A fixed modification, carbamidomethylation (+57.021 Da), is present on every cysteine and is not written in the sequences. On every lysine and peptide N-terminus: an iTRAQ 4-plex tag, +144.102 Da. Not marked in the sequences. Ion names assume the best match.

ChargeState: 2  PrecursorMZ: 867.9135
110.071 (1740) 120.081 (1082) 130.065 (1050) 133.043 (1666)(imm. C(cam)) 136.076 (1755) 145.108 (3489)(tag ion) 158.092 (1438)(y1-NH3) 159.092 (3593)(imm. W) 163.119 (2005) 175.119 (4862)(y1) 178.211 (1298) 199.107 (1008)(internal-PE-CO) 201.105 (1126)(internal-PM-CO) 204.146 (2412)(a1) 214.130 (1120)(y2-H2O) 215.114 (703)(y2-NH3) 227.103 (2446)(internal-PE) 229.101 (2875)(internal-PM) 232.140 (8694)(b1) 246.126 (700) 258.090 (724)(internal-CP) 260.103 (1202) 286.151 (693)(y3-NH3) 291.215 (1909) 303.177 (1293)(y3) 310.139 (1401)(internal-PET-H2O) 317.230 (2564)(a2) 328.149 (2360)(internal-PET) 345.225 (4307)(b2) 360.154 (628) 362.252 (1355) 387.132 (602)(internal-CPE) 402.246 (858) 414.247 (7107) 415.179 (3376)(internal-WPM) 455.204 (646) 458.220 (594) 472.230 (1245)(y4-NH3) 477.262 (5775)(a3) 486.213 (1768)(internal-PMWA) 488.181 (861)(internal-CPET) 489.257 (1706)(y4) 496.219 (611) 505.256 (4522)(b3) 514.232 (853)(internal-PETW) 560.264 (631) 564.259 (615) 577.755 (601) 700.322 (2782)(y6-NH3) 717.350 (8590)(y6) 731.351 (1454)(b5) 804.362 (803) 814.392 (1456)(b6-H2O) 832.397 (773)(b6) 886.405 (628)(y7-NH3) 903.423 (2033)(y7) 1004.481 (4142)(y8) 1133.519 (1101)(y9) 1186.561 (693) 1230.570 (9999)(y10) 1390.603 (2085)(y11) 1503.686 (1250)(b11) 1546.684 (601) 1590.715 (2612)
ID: SLCPETWPMWAGR
Confidence: near certain
Modified residues: only the fixed ones | Monoisotopic mass: 1733.8140 Da | Mass error: -0.9 ppm | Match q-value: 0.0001 | Source protein: Unconventional myosin-Ic (Myo1c, Q9WTI7) | Protein positions: 677-689 | Residues the ladder does not order: P8-M9

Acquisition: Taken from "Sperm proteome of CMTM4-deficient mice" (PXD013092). Sample from Mus musculus. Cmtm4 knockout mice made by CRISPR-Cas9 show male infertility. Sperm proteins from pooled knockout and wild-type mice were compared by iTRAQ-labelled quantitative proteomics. The protease here was trypsin. Acquisition was done on Q Exactive.